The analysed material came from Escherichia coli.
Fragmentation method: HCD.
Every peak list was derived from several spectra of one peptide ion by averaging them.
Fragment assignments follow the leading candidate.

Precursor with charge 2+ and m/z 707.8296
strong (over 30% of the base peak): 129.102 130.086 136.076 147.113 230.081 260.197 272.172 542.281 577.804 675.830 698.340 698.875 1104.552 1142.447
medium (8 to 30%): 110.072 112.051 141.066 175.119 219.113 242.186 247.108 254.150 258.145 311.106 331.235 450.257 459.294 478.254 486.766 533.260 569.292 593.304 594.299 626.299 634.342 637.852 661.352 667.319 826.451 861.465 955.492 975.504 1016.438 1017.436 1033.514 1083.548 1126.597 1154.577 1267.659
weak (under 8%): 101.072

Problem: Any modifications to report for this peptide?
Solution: Yes. To report: oxidation on M2.

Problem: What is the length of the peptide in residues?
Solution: 11 residues.

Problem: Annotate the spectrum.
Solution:
- Q immonium, 101.07
- y1-18, 129.10
- y1-17, 130.09
- Y immonium, 136.08
- y1, 147.11
- b2-64, 247.11
- y2-18, 258.15
- b2, 311.11
- y4, 533.26
- y10-64^2+, 594.30
- y10^2+, 626.30
- y5, 661.35
- parent-64^2+, 675.83
- y7, 861.47
- y8, 975.50
- y9, 1104.55

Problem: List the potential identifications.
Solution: YM(ox)ENSLKEQEK [firm, 99%]

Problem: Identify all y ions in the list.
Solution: y1, y4, y5, y7, y8, y9 and y10.

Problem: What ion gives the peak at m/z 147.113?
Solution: m/z 147.113: y1, the last residue (K), charge 1+.

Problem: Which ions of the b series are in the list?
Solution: b2.

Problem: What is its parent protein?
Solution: FKBP-type peptidyl-prolyl cis-trans isomerase FkpA (fkpA, P45523), residues 59 to 69.